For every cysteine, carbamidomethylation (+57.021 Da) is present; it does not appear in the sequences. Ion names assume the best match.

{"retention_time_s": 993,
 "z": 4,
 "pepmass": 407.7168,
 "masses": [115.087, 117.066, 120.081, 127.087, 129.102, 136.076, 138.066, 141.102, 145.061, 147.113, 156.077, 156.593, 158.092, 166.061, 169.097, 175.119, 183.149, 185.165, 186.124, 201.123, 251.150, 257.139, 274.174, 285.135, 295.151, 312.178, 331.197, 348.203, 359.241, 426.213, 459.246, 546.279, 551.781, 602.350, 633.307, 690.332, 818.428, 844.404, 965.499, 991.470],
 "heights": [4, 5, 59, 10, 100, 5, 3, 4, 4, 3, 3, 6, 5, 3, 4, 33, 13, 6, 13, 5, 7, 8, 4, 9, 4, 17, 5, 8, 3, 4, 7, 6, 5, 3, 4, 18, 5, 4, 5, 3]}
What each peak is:
mz,ion
115.087,a2
158.092,y1-NH3
175.119,y1
546.279,y4
690.332,y6
818.428,y7
Top candidate: AAPVEWRKGSET[Formyl]LR 0.30 or [Formyl]-AAPVEWRKGSETLR 0.05
Precursor neutral mass: 1626.838 Da

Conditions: The digest was prepared with trypsin. How were the ions fragmented? By HCD.